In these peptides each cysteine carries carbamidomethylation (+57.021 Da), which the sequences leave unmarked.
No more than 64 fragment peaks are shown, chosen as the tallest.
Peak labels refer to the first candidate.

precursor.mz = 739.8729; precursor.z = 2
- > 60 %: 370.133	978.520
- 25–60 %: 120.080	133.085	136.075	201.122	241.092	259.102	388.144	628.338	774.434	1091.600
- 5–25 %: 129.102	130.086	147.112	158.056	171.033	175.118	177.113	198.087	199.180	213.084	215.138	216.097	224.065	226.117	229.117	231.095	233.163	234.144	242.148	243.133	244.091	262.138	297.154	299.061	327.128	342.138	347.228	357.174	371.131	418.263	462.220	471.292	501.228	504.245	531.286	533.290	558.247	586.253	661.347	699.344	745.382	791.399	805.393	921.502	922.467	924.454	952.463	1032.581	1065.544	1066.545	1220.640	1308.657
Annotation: 147.11 y1 +K, 234.14 y2 +S, 347.23 y3 +L, 418.26 y4 +A, 533.29 y5 +D, 661.35 y6 +Q, 774.43 y7 +L, 921.50 y8 +F, 978.52 y9 +G, 1091.60 y10 +I, 1220.64 y11 +E, 158.06 b1 +(+43.01)-N, 259.10 b2 +T, 388.14 b3 +E, 501.23 b4 +I, 558.25 b5 +G, 129.10 y1-H2O, 130.09 y1-NH3, 241.09 b2-H2O, 370.13 b3-H2O, 201.12 LS internal, 213.08 TE-H2O internal, 215.14 EI-CO internal, 216.10 QD-CO internal, 231.10 TE internal, 242.15 LQ internal, 243.13 EI internal, 244.09 QD internal, 357.17 LQD internal, 504.25 FLQD internal, 120.08 immonium F
Best candidate: (+43.01)-NTEIGFLQDALSK
Assignment confidence: very high
Other candidates: nothing close
Theoretical neutral mass: 1477.7413 Da; Precursor error: -6.8 ppm; Share of listed intensity explained: 63%; Protein: Aspartate--tRNA ligase, mitochondrial (DARS2, Q6PI48); Protein positions: 350-362; Taxon: Homo sapiens; Measured neutral mass: 1477.731 Da; Residues whose order the peaks leave open: none

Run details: The sample material stems from Homo sapiens. Peptides were generated by digestion with trypsin. Fragmentation = HCD.